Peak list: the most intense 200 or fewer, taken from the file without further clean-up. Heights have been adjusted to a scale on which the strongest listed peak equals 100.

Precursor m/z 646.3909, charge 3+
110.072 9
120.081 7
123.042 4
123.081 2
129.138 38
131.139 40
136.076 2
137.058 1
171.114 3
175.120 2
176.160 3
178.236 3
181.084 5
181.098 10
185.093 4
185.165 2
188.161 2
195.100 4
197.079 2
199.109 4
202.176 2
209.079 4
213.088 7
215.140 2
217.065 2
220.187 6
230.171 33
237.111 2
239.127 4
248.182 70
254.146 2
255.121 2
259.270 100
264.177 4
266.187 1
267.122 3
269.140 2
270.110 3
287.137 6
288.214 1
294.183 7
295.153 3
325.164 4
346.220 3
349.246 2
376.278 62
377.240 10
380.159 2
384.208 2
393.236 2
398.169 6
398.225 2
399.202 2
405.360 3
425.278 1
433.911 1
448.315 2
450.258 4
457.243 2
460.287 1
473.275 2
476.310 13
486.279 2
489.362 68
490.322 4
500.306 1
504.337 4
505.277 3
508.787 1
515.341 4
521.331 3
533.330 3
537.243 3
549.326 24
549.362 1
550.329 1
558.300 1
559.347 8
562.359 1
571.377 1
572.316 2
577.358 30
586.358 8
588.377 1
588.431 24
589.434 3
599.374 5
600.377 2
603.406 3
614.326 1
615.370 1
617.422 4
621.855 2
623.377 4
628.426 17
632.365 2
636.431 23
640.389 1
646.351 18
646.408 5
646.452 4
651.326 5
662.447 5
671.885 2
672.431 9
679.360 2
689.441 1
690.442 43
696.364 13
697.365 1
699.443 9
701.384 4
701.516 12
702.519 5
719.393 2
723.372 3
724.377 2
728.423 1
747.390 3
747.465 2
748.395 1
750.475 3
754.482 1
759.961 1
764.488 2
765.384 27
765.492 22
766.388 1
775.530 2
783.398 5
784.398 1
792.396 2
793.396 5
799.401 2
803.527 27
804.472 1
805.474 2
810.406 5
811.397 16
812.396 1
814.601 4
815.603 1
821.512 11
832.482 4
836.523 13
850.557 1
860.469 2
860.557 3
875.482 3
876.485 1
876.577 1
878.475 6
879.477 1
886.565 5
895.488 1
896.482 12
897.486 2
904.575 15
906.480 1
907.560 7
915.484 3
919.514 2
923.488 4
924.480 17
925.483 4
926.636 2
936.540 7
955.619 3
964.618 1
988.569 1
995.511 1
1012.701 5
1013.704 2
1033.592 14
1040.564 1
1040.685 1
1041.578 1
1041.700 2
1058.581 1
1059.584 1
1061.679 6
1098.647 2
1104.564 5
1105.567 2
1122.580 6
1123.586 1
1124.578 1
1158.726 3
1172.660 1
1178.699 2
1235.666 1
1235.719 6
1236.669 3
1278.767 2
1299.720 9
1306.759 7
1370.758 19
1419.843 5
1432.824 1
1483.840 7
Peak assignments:
376.278,y1 +K[+229.1629]
489.362,y2 +L
636.431,y3 +F
764.488,y4 +Q
821.512,y5 +G
936.540,y6 +D
1033.592,y7 +P
377.240,b1 +[+229.1629]-F
476.310,b2 +V
577.358,b3 +T
690.442,b4 +L
803.527,b5 +L
904.575,b6 +T
747.465,y4-NH3
919.514,y6-NH3
508.787,y7-NH3++
559.347,b3-H2O
672.431,b4-H2O
886.565,b6-H2O
1098.647,b8-H2O
349.246,a1
448.315,a2
549.362,a3
662.447,a4
775.530,a5
876.577,a6
640.389,p-H2O+++
270.110,internal PDG
398.169,internal PDGQ
425.278,internal LLTP
120.081,imm. F
230.171,whole tag
129.138,reporter ion
131.139,reporter ion
Proposed peptide: [+229.1629]-FVTLLTPDGQFLK[+229.1629] (0.99)
Monoisotopic mass: 1936.1439 Da; Mass error: +3.6 ppm; Share of listed intensity explained: 37%; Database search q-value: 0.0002; Species: Bacillus subtilis; Precursor neutral mass: 1936.151 Da; Order taken from the database: none

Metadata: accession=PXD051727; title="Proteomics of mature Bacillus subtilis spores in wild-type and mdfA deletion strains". This one is from Bacillus subtilis PY79. Experimental condition: strain: PY79; material: mature spores; extract: high pH reversed-phase peptide fraction; fraction: 8. The peptides result from digestion with trypsin. Analysis was carried out on Orbitrap Fusion.